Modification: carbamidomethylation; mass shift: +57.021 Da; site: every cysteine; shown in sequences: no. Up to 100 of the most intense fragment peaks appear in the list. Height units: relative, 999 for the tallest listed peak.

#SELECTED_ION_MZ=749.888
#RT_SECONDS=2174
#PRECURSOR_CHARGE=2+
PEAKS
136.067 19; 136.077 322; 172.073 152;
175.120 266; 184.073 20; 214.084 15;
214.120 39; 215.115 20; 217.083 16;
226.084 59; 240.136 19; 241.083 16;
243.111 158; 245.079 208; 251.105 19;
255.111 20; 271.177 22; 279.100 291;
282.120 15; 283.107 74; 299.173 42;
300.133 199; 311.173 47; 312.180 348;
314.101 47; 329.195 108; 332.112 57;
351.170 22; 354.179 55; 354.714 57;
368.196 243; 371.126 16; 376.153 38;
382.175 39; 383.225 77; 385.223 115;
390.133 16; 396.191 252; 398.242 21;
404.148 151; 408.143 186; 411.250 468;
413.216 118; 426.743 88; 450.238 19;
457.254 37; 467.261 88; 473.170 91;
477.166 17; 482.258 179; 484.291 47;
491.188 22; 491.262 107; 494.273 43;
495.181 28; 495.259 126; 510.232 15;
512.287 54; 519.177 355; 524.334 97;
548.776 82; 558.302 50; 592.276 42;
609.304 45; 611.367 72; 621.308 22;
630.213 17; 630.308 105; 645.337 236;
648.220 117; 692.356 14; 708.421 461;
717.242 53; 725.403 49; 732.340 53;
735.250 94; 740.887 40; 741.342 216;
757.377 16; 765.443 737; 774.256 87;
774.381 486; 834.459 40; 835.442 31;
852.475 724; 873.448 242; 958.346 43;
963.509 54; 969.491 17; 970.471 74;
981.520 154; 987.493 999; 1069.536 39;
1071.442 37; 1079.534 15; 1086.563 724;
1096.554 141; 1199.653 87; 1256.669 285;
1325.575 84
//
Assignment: NGAGLVNVESTQGPR 0.99
Chemical formula: C61H103N21O23; Calculated mass: 1497.7536 Da; Bonds covered: 12 of 14; Protein: Zinc finger and SCAN domain-containing protein 20 (ZSCAN20, P17040); Residues: 455-469; Species: Homo sapiens; Order not shown by the fragments: N1-G2, G13-P14
Peak identities: {"175.120": "y1", "329.195": "y3", "457.254": "y4", "558.302": "y5", "645.337": "y6", "774.381": "y7", "873.448": "y8", "987.493": "y9", "1086.563": "y10", "1199.653": "y11", "1256.669": "y12", "172.073": "b2", "243.111": "b3", "300.133": "b4", "413.216": "b5", "512.287": "b6", "725.403": "b8", "969.491": "y9-H2O", "970.471": "y9-NH3", "1069.536": "y10-NH3", "226.084": "b3-NH3", "282.120": "b4-H2O", "283.107": "b4-NH3", "396.191": "b5-NH3", "494.273": "b6-H2O", "495.259": "b6-NH3", "609.304": "b7-NH3", "215.115": "a3", "385.223": "a5", "484.291": "a6", "740.887": "parent-H2O^2", "299.173": "int(GAGL)"}

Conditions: This one is from Homo sapiens. Fragmentation used: HCD.